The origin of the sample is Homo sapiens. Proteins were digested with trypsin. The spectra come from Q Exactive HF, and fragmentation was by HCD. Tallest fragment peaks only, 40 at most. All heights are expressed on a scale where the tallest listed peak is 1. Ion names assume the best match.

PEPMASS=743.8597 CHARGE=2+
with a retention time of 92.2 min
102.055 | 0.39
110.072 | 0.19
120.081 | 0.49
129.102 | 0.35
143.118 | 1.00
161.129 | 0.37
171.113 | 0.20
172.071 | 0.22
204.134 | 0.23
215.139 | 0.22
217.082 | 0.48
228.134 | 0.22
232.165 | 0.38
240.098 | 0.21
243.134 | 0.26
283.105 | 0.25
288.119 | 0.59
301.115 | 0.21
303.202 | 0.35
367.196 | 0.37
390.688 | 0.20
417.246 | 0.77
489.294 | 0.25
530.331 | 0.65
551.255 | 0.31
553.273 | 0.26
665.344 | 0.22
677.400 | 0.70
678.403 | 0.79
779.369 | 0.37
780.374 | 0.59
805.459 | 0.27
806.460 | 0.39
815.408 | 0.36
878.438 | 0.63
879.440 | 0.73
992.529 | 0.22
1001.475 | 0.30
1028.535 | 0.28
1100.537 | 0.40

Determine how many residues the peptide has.
Peptide length = 13 residues.

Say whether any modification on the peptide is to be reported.
Yes, report carbamidomethylation on E6.

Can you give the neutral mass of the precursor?
Result 1485.705 Da; calc: (m/z − 1.00728) × 2.

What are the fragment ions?
E immonium: 102.055
F immonium: 120.081
b2+: 217.082
b3+: 288.119
y5+: 553.273
y7+: 815.408
y8+: 1001.475
y9+: 1100.537

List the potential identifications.
SEAVVE(+57.02)YVFSGSR
Posterior probability: 0.90
Runners-up: -